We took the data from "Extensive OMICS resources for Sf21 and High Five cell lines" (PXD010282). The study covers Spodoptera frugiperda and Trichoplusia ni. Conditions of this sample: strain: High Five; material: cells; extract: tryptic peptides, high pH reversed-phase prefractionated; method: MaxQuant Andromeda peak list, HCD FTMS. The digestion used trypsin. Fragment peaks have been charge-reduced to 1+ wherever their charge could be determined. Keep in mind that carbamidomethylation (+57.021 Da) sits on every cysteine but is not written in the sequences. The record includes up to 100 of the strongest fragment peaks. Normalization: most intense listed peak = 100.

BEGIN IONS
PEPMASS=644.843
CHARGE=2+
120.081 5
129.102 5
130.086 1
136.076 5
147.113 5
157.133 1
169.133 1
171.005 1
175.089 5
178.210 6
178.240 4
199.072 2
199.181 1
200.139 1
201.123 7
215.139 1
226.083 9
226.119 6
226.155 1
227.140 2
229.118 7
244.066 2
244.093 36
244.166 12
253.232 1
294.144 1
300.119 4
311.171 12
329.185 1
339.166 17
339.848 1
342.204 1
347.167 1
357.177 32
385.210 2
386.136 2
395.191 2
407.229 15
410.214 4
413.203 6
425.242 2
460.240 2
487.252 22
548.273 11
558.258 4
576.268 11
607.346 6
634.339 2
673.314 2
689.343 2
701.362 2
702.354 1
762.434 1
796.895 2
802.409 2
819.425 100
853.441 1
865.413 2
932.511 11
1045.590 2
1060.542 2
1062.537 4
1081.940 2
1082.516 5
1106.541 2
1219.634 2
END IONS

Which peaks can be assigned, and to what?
{"147.113": "y1", "244.166": "y2", "407.229": "y3", "607.346": "y5", "819.425": "y7", "410.214": "y7²⁺", "932.511": "y8", "1045.590": "y9", "244.093": "b2", "357.177": "b3", "129.102": "y1-H2O", "130.086": "y1-NH3", "226.155": "y2-H2O", "227.140": "y2-NH3", "226.083": "b2-H2O", "339.166": "b3-H2O", "329.185": "a3", "201.123": "int(SI)", "300.119": "int(PDS)", "413.203": "int(IPDS)", "576.268": "int(PDSIY)", "136.076": "imm. Y"}

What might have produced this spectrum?
ENLIPDSIYPK (99%)